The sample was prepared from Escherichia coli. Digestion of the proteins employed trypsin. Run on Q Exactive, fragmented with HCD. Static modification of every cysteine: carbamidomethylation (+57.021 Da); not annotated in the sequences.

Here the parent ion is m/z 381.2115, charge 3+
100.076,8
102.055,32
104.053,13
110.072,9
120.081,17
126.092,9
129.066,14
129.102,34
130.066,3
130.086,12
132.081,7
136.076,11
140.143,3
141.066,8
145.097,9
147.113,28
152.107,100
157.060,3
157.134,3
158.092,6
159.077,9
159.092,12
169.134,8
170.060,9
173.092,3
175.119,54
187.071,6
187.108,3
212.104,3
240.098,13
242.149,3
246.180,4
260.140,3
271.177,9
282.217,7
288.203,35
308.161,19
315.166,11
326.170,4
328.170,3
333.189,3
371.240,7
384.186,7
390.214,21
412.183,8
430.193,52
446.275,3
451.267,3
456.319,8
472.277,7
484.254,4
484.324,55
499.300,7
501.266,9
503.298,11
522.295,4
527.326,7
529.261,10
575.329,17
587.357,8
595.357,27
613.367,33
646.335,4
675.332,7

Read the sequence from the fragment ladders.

A precursor at m/z 381.2115 with charge 3+ means a neutral mass of 1140.613 Da.

y ladder (C-terminus first), start = water + proton (19.018):
y1 175.119: +156.101 = R
y2 288.203: +113.084 = L/I
y? 484.324: +196.121 = a gap that fits P + V (order open)
y? 613.367: +129.043 = E
Final y -> MH+: 528.25 = a gap (residues unknown)

Starting from a proton (1.007), the b series reads from the N-terminus:
b? 315.166: +314.159 = a gap that fits K + W (order open)
b? 430.193: +115.027 = D
b? 529.261: +99.068 = V

Partial sequence: [314.159 Da]DVE[196.121 Da]LR. L = Leu or Ile.

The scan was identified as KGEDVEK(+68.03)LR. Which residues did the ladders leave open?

- KGE: calculated 314.159, observed 314.159
- K(+68.03): calculated 196.121, observed 196.121
Peptide mass: 1140.614 Da (calculated).

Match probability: 99%
Fragment assignments: y3 = 484.32, y1 = 175.12, b4 = 430.19, y2 = 288.20, y4 = 613.37, imm E = 102.06, y4-H2O = 595.36, b3 = 315.17, b5 = 529.26, y2-NH3 = 271.18, a5 = 501.27, b4-H2O = 412.18, y1-NH3 = 158.09, b8 2+ = 484.25